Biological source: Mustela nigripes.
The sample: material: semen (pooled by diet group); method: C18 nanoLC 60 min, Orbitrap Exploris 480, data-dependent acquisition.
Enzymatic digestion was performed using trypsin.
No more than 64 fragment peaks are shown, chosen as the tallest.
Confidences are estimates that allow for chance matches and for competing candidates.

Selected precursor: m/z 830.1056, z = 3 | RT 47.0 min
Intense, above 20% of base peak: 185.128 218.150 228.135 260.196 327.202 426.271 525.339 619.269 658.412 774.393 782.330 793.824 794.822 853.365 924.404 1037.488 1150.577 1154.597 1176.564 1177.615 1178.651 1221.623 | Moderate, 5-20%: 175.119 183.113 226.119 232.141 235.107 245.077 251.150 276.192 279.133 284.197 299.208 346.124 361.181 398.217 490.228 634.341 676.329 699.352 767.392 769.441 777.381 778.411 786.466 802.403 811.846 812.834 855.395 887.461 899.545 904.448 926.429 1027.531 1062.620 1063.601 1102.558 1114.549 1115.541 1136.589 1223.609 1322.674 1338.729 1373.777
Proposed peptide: VGAVVVGLEDSQLALIAAYEEEGR
Confidence: 99%
PTMs: none | Chemical formula: C109H178N28O38 | Monoisotopic mass: 2487.2857 Da | Precursor mass error: +3.7 ppm | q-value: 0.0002 | From protein: Lipocalin/cytosolic fatty-acid binding domain-containing protein (M3YIF5) | Position in protein: 65-88 | Measured neutral mass: 2487.295 Da | Order taken from the database: V1-A3, G7-Q12
Annotated peaks: y1 at 175.12, int LA at 185.13, b3 at 228.14, y2 at 232.14, int AY at 235.11, int ED at 245.08, a4 at 299.21, b4 at 327.20, y3 at 361.18, b5 at 426.27, y4 at 490.23, b6 at 525.34, y5 at 619.27, y6 at 782.33, y7 at 853.37, y8 at 924.40, y9 at 1037.49, b12-H2O at 1136.59, y10 at 1150.58, b12 at 1154.60, y11 at 1221.62, b14 at 1338.73